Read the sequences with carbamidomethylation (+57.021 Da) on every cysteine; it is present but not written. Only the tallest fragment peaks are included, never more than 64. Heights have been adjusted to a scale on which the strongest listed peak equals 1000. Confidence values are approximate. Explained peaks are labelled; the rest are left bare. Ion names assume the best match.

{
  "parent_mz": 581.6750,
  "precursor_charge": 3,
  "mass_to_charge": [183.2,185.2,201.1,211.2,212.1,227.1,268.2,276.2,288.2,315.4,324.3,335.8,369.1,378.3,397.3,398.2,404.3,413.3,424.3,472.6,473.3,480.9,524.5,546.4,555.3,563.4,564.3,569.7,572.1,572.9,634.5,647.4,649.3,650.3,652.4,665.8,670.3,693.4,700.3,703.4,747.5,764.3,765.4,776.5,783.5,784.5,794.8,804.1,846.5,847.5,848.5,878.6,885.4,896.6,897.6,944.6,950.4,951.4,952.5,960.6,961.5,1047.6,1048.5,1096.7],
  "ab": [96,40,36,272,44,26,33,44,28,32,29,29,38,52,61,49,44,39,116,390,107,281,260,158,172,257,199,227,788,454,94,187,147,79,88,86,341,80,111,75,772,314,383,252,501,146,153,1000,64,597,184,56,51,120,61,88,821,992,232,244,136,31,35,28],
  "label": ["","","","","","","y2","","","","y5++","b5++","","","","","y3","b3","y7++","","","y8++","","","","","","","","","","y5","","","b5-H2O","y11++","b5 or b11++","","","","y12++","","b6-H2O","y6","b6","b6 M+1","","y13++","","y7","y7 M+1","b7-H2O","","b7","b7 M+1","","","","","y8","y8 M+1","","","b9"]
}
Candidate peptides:
1. K(+8)LYEQILAENEK(+8)LK(+8) (99%)
Monoisotopic mass: 1742.0040 Da
Intensity explained: 44%
Cleavages seen: 10 of 13
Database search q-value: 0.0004
Precursor neutral mass: 1742.003 Da
Residues the ladder does not order: E4-Q5, N10-E11, L13-K14

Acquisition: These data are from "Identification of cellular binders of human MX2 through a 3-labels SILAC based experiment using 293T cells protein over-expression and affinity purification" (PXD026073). Sample organism: Homo sapiens. Recorded for this sample: strain: 293T; material: cell lysate; extract: streptavidin affinity purification. Proteins were digested with trypsin. Acquisition was done on LTQ Orbitrap Velos. MS2 resolution: low (0.5 m/z tolerance).